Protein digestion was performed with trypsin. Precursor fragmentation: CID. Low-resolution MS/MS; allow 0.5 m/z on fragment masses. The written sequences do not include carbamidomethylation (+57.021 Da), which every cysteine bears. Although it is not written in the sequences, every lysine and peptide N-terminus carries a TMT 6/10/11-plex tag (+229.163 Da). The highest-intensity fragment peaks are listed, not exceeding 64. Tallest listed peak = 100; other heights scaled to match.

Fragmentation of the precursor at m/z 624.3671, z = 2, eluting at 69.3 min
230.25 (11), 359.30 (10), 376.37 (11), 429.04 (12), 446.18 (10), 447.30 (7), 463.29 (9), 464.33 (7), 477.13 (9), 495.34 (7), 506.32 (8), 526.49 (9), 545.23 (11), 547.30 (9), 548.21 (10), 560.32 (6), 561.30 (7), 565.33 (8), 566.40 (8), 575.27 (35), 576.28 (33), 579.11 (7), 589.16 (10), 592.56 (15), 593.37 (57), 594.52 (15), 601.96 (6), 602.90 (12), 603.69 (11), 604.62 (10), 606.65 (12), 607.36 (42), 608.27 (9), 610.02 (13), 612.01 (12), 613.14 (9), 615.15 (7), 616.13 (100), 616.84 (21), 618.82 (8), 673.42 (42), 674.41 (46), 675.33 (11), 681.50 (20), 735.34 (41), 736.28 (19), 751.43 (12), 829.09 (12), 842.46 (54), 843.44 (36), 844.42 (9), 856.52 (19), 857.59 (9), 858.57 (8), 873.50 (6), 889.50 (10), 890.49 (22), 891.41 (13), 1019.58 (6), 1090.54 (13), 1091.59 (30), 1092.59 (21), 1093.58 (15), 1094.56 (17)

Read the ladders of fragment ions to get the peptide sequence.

Charge 2+ and m/z 624.3671 put the neutral mass of the precursor at 1246.720 Da.

For the y series, read from the C-terminus and start from water plus a proton (19.018):
y1 376.37: +357.35 = K(+229.16)
y2 463.29: +86.92 = S
y4 673.42: +210.13 = a gap, perhaps L/I + P
y6 889.50: +216.08 = a gap, perhaps D + T, or E + S
MH+ minus the last y ion: 358.23 = E with the terminal +229.16

From the N-terminus, the b series, with one proton (1.007) as its origin:
b2 446.18: +445.17 = a gap, perhaps D + T, or E + S, after taking off the terminal +229.16
b3 575.27: +129.09 = E

Across the two ladders, b 446.18 to the complement of y 889.50: 86.95 = S

Putting the steps together: ESE[210.13]SK. This is not a full sequence.

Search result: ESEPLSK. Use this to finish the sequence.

PL weighs 210.137, for the gap of 210.13.
The peptide's calculated mass is 1246.717 Da.

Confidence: 0.95
Fragment annotation:
b1 or y1-17: 359.30
y1: 376.37
b2: 446.18
y2: 463.29
a3: 547.30
b3: 575.27
y4: 673.42
y6: 889.50